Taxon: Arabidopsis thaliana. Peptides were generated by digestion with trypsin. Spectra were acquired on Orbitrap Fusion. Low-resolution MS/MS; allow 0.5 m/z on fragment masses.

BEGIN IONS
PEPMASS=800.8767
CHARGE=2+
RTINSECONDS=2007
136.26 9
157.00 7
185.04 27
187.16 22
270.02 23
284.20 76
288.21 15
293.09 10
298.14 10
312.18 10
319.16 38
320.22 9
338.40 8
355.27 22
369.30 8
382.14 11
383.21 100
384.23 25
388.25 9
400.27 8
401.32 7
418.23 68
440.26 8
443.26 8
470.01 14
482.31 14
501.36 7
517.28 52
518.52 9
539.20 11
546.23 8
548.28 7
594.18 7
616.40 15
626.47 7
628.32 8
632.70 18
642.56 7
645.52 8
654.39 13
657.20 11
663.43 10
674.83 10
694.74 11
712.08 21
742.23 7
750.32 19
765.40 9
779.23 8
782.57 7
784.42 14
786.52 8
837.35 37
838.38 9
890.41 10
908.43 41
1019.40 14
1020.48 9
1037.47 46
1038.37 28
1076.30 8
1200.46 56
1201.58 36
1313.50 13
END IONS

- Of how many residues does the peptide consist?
  15 amino acid residues.

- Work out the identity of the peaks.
  548.28 y5, 663.43 y6 +D, 750.32 y7 +S, 837.35 y8 +S, 908.43 y9 +A, 1037.47 y10 +E, 1200.46 y11 +Y, 1313.50 y12 +L, 187.16 b2 +SV, 288.21 b3 +T, 157.00 y1-H2O, 443.26 y4-H2O, 890.41 y9-H2O, 383.21 b4-H2O, 546.23 b5-H2O, 384.23 b4-H2O isotope, 838.38 y8 isotope, 1038.37 y10 isotope, 1201.58 y11 isotope

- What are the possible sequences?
  SVTLYEASSDSQGTR
Conf.: 99%
Other contenders: nothing close